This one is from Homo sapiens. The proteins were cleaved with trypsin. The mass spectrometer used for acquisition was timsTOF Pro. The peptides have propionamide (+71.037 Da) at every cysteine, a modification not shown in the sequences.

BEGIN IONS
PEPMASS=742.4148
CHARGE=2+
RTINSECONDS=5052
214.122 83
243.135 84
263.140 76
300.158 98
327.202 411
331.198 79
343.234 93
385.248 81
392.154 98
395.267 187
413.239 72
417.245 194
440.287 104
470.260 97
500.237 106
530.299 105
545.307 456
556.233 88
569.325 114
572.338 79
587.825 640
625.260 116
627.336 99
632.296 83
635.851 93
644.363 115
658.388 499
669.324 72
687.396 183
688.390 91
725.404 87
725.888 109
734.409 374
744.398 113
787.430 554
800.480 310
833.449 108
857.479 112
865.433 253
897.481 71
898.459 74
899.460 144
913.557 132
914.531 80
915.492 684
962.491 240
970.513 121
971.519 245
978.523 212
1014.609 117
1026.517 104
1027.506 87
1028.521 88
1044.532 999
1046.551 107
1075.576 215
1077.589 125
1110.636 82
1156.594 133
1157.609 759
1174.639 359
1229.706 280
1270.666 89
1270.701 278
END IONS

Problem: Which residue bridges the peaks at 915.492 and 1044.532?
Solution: Gap 129.040: glutamate (E), residue mass 129.043.

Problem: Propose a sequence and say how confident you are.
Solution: VNLLEQELQELR (near certain)

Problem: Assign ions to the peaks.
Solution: 417.25 y3, 545.31 y4, 658.39 y5, 787.43 y6, 915.49 y7, 1044.53 y8, 1157.61 y9, 1270.70 y10, 635.85 y10^2, 214.12 b2, 327.20 b3, 440.29 b4, 569.33 b5, 897.48 y7-H2O, 898.46 y7-NH3, 1026.52 y8-H2O, 1027.51 y8-NH3, 627.34 y10-NH3^2, 243.14 int LE, 470.26 int NLLE, 500.24 int LEQE

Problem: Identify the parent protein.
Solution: Leucine zipper putative tumor suppressor 1 (LZTS1, Q9Y250), residues 468 to 479.

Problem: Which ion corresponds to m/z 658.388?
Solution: m/z 658.388 represents y5, namely the last 5 residues (LQELR), charge 1+.